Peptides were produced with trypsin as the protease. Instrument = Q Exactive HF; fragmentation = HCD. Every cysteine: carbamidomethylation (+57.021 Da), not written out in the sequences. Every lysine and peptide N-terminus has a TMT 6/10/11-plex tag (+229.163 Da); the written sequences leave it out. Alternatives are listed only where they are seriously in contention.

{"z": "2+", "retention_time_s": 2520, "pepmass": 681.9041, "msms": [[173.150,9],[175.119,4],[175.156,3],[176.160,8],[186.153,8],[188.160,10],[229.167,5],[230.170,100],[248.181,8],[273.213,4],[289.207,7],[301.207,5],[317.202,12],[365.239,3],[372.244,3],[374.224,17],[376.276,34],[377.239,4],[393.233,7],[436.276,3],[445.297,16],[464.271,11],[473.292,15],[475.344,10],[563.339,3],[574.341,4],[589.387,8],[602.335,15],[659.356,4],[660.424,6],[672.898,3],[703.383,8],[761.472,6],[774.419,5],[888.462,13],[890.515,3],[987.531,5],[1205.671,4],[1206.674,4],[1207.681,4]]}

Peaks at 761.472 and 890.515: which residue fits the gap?
The gap is 129.043, which matches glutamate (E), residue mass 129.043.

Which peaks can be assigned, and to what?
{"230.170": "intact tag", "289.207": "a1", "317.202": "b1", "374.224": "b2", "376.276": "y1", "445.297": "a3", "473.292": "b3", "475.344": "y2", "574.341": "a4", "589.387": "y3", "602.335": "b4", "660.424": "y4", "672.898": "precursor-H2O++", "703.383": "b5", "761.472": "y5", "774.419": "b6", "888.462": "b7", "890.515": "y6", "987.531": "b8"}

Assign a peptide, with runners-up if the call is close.
SGVETANVK
Confidence in the match: near certain, 99%

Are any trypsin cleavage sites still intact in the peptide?
Count: 0.

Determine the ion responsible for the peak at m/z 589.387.
The m/z 589.387 peak is y3, meaning the last 3 residues (NVK), charge 1+.

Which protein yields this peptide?
Electron transfer flavoprotein alpha/beta-subunit N-terminal domain-containing protein (EHUX00137_LOCUS6474, A0A7S3W3V7), residues 53 to 61; the same sequence is also encoded elsewhere (other genes: 1).